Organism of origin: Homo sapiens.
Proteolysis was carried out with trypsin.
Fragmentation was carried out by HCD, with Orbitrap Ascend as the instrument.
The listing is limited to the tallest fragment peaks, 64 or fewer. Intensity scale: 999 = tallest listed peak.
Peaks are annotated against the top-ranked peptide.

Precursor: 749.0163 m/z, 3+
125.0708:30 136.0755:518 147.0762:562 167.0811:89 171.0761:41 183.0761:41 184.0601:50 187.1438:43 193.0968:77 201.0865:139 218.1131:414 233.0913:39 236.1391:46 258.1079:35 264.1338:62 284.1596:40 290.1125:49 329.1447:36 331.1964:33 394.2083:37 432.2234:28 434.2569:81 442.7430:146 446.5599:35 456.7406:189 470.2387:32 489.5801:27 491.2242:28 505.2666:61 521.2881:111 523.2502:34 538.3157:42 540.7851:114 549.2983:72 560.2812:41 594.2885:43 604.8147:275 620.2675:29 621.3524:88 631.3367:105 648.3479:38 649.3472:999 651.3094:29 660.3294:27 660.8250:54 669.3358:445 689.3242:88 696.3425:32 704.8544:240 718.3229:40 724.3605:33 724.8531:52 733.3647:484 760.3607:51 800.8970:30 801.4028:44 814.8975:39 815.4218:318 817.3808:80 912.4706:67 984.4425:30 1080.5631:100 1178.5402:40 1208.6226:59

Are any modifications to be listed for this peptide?
Yes. The peptide carries the following: a TMTpro tag on the N-terminus and phosphorylation on S5.

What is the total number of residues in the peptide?
Length: 18 residues.

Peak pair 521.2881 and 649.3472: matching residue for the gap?
That is a gap of 128.0591, so it matches glutamine (Q) (residue mass 128.0586).

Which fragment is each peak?
136.0755	Imm-Y
147.0762	y1
201.0865	y2-NH3
218.1131	y2
258.1079	int(QE)
329.1447	int(AQE)
331.1964	y3
394.2083	int(PPAQ)
434.2569	b1
521.2881	b2
523.2502	int(PPAQE)
594.2885	int(PPAQEA)
621.3524	a3
631.3367	b3-H2O
649.3472	b3
815.4218	b5-H3PO4
912.4706	b6-H3PO4
1080.5631	b8-H3PO4
1178.5402	b8
1208.6226	b9-H3PO4

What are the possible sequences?
[TMTpro]-ESQPS[Phospho]PPAQEAGYSTLAQ - 0.99

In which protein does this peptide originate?
Microtubule-associated protein 2 (MAP2, P11137), residues 625 to 642.

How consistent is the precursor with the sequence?
Expected m/z 749.0163; deviation -0.1 ppm.

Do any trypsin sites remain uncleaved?
None.